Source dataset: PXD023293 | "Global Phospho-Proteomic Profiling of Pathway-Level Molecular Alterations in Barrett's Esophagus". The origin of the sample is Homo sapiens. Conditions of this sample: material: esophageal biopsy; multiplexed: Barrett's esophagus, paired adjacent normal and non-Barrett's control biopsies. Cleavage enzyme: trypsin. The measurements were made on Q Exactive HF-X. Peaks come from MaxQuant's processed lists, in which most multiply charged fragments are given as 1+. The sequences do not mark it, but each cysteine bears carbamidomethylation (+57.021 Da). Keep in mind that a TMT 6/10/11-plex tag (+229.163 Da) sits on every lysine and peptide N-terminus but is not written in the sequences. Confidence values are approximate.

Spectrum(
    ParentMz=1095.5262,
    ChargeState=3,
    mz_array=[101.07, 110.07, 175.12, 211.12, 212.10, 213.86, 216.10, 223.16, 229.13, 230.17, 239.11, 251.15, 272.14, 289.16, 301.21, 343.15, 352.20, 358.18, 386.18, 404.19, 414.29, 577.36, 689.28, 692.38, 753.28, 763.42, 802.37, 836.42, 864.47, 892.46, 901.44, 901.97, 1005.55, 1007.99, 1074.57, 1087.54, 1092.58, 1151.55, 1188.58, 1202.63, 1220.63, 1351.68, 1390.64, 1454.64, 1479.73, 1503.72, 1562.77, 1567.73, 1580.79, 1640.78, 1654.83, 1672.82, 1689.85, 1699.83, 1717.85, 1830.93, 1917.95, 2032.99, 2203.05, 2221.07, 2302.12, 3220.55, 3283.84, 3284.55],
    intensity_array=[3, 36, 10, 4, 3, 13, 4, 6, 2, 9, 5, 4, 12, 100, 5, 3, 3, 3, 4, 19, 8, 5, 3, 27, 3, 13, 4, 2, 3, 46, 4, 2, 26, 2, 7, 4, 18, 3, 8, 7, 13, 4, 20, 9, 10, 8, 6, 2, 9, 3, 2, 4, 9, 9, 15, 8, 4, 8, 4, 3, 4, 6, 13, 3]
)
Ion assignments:
y1+ +R	175.12
y2+ +N	289.16
y3+ +N[Deamidated]	404.19
y6+ +SM[Oxidation]D	753.28
y13+	1454.64
y14+ +I	1567.73
b1+ +A	301.21
b2+ +L	414.29
b3+ +Y	577.36
b4+ +D	692.38
b5+ +A	763.42
b6+ +E	892.46
b7+ +L	1005.55
b8+ +S	1092.58
b9+ +Q	1220.63
b10+ +M	1351.68
b11+ +Q	1479.73
b12+ +T	1580.79
b13+ +H	1717.85
b14+ +I	1830.93
b15+ +S	1917.95
b16+ +D	2032.99
b18+ +TS	2221.07
y2-NH3+	272.14
y3-H2O+	386.18
y6-CH4SO+	689.28
y7-CH4SO+	802.37
y8-CH4SO+	901.44
y10-CH4SO+	1087.54
y11-CH4SO+	1188.58
y13-CH4SO+	1390.64
y14-CH4SO+	1503.72
y15-CH4SO+	1640.78
b8-H2O+	1074.57
b9-H2O+	1202.63
b12-H2O+	1562.77
b13-H2O+	1699.83
b16-H2O++	1007.99
b18-H2O+	2203.05
b19-H2O+	2302.12
a6+	864.47
a13+	1689.85
prec+	3284.55
int. TH-CO	211.12
int. SQ	216.10
int. HI-CO	223.16
int. TH	239.11
int. HI	251.15
int. THI	352.20
Imm-Q	101.07
Imm-H	110.07
cleaved tag	230.17
Best hit: ALYDAELSQMQTHISDTSVVLSM[Oxidation]DN[Deamidated]NR - very high
PTMs: oxidation on M23 and deamidation on N25
Mass error: +0.9 ppm
Explained intensity: 91%
Cleavages seen: 21 of 26
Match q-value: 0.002
Measured neutral mass: 3283.557 Da
Residues whose order the peaks leave open: T17-S18, V19-L21, S22-D24